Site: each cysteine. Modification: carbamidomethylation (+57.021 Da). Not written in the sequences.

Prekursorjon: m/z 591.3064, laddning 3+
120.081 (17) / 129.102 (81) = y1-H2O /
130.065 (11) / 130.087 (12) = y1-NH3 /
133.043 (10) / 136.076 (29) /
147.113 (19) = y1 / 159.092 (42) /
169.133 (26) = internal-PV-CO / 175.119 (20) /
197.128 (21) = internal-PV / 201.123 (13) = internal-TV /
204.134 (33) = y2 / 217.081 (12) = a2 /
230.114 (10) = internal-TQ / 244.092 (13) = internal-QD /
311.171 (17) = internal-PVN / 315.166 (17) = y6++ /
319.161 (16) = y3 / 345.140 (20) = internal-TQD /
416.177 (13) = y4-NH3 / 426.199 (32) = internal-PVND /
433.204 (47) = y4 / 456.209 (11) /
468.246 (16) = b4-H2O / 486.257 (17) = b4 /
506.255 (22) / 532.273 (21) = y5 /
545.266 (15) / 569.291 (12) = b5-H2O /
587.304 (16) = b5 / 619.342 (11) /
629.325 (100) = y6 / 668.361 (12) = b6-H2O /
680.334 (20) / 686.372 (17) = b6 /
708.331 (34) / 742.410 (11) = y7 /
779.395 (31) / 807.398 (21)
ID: DEKLTVTQDLPVNDGK
Probability correct: 99%
Other candidates: n/a
Modified residues: none | Monoisotopic mass: 1770.9000 Da | Explained intensity: 68% | Bonds covered: 10 of 15 | Stretches of unproven order: D1-L4, T7-D9

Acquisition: Fragmentation used: HCD. No biological sample was used; the peptides were synthesised.